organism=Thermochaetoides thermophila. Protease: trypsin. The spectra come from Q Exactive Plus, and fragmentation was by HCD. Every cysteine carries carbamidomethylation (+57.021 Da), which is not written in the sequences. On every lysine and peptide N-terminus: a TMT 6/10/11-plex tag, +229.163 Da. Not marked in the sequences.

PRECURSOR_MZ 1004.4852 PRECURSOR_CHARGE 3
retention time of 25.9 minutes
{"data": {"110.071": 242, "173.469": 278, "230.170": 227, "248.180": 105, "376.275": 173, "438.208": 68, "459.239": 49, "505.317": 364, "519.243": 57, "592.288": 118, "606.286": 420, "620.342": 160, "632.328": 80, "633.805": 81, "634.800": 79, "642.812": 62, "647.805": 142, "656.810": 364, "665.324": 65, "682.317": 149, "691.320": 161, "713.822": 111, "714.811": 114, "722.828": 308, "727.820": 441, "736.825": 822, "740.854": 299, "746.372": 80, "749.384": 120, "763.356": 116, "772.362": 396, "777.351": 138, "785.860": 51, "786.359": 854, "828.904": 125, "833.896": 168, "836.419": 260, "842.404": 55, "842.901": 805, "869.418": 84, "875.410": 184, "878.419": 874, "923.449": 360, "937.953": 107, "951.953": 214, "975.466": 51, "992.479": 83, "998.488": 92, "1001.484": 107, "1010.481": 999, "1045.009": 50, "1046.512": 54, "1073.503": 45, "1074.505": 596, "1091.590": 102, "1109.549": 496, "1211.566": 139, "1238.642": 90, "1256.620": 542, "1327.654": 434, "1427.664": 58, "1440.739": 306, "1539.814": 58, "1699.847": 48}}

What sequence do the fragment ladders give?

In neutral form, the 3+ precursor at m/z 1004.4852 has a mass of 3010.434 Da.

y-ion ladder, read starting at the C-terminus, from H2O plus a proton (19.018):
y1 376.275: +357.257 = K(+229.16)
y2 505.317: +129.042 = E
y3 620.342: +115.025 = D
y4 749.384: +129.042 = E
y5 836.419: +87.035 = S
y6 923.449: +87.030 = S
y7 1010.481: +87.032 = S
y8 1109.549: +99.068 = V
y9 1256.620: +147.071 = F
y10 1327.654: +71.034 = A
y11 1440.739: +113.085 = L/I
y12 1539.814: +99.075 = V
y13 1699.847: +160.033 = C(+57.02)
Last y -> MH+ (whole peptide): 1311.59 = residues left unassigned

Reading the b ions from the N-terminus, with a proton (1.007) as the start:
b2 519.243: +518.236 = a mass that would fit C(+57.02) + E, after taking off the terminal +229.16
b3 632.328: +113.085 = L/I
b4 746.372: +114.044 = N
b5 875.410: +129.038 = E
b7 1074.505: +199.095 = a mass that would fit A + Q
b8 1211.566: +137.061 = H

From b 1211.566, y 1699.847 and the neutral mass: 101.04 = T

The steps fix (518.236 Da)LNE(199.095 Da)HTCVLAFVSSSEDEK, where a mass stands for residues that they leave open. L = Leu or Ile.

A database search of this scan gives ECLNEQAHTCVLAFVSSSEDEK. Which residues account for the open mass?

(tmt)-EC(cam) accounts for the 518.236 gap (calc. 518.236).
QA accounts for the 199.095 gap (calc. 199.096).
Its calculated mass is 3010.442 Da, and the precursor gives 3010.434.

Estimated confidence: 99%
Explained peaks:
ion	m/z
immonium H	110.071
tag ion	230.170
y1	376.275
internal-QAHT	438.208
y2	505.317
b2	519.243
b8++	606.286
y3	620.342
b3	632.328
b9-H2O++	647.805
b9++	656.810
b10-H2O++	727.820
b10++	736.825
b4	746.372
y4	749.384
b11-H2O++	777.351
b11++	786.359
b12-H2O++	833.896
y5	836.419
b12++	842.901
b13-H2O++	869.418
b5	875.410
b13++	878.419
y6	923.449
b14++	951.953
y7-H2O	992.479
p-H2O+++	998.488
b15++	1001.484
y7	1010.481
b16++	1045.009
a7	1046.512
b7	1074.505
y8	1109.549
b8	1211.566
y9	1256.620
y10	1327.654
y11	1440.739
y12	1539.814
y13	1699.847